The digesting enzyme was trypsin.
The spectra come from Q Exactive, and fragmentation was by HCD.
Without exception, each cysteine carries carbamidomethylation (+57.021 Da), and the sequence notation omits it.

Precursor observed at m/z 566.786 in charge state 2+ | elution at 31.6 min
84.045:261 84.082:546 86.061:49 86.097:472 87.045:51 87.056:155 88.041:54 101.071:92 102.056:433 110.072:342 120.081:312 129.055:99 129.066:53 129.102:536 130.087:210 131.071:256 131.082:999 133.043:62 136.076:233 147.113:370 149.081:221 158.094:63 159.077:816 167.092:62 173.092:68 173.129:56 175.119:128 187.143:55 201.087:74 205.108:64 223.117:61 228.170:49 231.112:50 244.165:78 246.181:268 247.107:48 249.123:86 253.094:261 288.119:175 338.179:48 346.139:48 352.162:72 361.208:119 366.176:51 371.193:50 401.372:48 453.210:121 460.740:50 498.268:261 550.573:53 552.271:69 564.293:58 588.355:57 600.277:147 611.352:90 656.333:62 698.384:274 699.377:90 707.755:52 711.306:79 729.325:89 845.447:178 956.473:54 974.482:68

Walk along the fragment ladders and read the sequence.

The 2+ precursor ion, m/z 566.786, has neutral mass 1131.557 Da.

From the C-terminus, the y series, with water plus one proton (19.018) as its origin:
y1 147.113: +128.095 = K
y2 246.181: +99.068 = V
y3 361.208: +115.027 = D
y4 498.268: +137.060 = H
y5 611.352: +113.084 = L/I
y6 698.384: +87.032 = S
y7 845.447: +147.063 = F
Last y ion to MH+: 287.12 = a gap that could be T + W

With a proton (1.007) as the starting point, the b ladder from the N-terminus reads:
b2 159.077: +158.070 = a gap that could be A + S, or G + T
b3 288.119: +129.042 = E

Combined: <158.070>EFSLHDVK. These steps give only the mass of each gap. Leu and Ile weigh the same, so both are written L.

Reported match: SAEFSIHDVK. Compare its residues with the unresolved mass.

Gap 158.070 -> SA (158.069)
The peptide's calculated mass is 1131.556 Da.

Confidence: 99%
Assigned peaks: 84.045 imm. E-H2O, 84.082 imm. K-NH3, 86.097 imm. L/I, 88.041 imm. D, 102.056 imm. E, 110.072 imm. H, 120.081 imm. F, 129.102 y1-H2O, 130.087 y1-NH3, 131.082 a2, 147.113 y1, 159.077 b2, 173.092 int. AE-CO, 201.087 int. AE, 228.170 y2-H2O, 246.181 y2, 253.094 int. HD, 288.119 b3, 352.162 int. HDV, 361.208 y3, 366.176 int. IHD, 453.210 int. SIHD, 498.268 y4, 611.352 y5, 698.384 y6, 845.447 y7